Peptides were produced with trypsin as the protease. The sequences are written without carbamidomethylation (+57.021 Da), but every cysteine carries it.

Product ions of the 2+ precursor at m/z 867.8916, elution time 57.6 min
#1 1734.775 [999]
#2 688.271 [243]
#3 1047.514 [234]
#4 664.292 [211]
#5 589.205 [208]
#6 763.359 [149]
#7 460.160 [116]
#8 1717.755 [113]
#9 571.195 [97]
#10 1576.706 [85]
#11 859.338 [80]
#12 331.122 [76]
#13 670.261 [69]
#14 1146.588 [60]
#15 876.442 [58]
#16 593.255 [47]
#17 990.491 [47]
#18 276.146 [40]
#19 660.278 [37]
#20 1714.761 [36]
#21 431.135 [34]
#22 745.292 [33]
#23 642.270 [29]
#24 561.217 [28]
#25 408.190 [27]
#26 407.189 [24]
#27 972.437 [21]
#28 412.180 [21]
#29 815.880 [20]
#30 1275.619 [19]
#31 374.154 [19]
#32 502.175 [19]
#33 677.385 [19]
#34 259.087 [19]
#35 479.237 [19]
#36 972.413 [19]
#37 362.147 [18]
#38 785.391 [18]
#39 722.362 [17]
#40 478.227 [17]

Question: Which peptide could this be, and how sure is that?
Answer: SAGDEEVGNLVADAMEK
ID confidence: 99%

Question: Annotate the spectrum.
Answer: 331.122 (b(4)+), 407.189 (y(3)+), 431.135 (internal GDEE), 460.160 (b(5)+), 478.227 (y(4)+), 571.195 (b(6)-H2O+), 589.205 (b(6)+), 593.255 (y(5)+), 660.278 (a(7)+), 664.292 (y(6)+), 670.261 (b(7)-H2O+), 688.271 (b(7)+), 745.292 (b(8)+), 763.359 (y(7)+), 859.338 (b(9)+), 876.442 (y(8)+), 972.413 (b(10)+), 990.491 (y(9)+), 1047.514 (y(10)+), 1146.588 (y(11)+), 1275.619 (y(12)+), 1576.706 (y(15)+), 1734.775 (p+)